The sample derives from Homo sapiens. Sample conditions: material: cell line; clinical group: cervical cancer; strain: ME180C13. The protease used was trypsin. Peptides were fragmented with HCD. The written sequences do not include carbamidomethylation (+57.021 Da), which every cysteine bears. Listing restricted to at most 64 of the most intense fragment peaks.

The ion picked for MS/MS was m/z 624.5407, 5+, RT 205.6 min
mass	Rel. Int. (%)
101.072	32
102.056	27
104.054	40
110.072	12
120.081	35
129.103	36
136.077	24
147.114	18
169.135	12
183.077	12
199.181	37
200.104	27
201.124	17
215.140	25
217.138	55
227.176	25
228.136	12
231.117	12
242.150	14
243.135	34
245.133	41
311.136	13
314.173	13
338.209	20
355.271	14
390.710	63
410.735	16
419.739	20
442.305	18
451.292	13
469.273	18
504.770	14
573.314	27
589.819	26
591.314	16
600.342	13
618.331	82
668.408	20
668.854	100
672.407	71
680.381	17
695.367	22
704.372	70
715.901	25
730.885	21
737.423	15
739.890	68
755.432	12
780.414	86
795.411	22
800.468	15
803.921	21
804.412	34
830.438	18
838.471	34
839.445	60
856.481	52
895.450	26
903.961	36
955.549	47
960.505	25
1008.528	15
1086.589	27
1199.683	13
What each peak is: y1 +K at 147.114, y6 at 780.414, y6(2+) at 390.710, y7 +D at 895.450, y8 +I at 1008.528, y8(2+) at 504.770, y10(2+) +GI at 589.819, y11(2+) +G at 618.331, y12(2+) +T at 668.854, y13(2+) +A at 704.372, y14(2+) +A at 739.890, y15(2+) +Q at 803.921, y16(2+) +A at 839.445, y17(2+) +E at 903.961, y18(2+) +L at 960.505, b3 +KLI at 355.271, b4 +S at 442.305, b7 +PES at 755.432, b8 +T at 856.481, b9 +V at 955.549, b10 +M at 1086.589, b11 +L at 1199.683, b11(2+) at 600.342, y1-18 at 129.103, y13-18(2+) at 695.367, y14-18(2+) at 730.885, y15-17(2+) at 795.411, y16-18(2+) at 830.438, b3-18(2+) at 169.135, b7-18 at 737.423, b8-18 at 838.471, b8-18(2+) at 419.739, b9-18(2+) at 469.273, internal-LI-28 at 199.181, internal-AQ at 200.104, internal-IS at 201.124, internal-LE-28 at 215.140, internal-ML-28 at 217.138, internal-LI at 227.176, internal-GGI at 228.136, internal-VM at 231.117, internal-LE at 243.135, internal-ML at 245.133, internal-LEA at 314.173, immonium Q at 101.072, immonium E at 102.056, immonium M at 104.054, immonium H at 110.072
Best hit: KLISPESTVMLLEAQAATGGIIDPHRNEK
Probability: 99%
PTMs: none; Formula: C135H228N38O44S; Calculated mass: 3117.6492 Da; Error: +5.7 ppm; Backbone bonds with an ion: 19 of 28; Protein: Desmoplakin (DSP, P15924); Residues: 2038-2066; Precursor neutral mass: 3117.667 Da; Residues the ladder does not order: K1-I3, P5-S7, G20-I21, P24-E28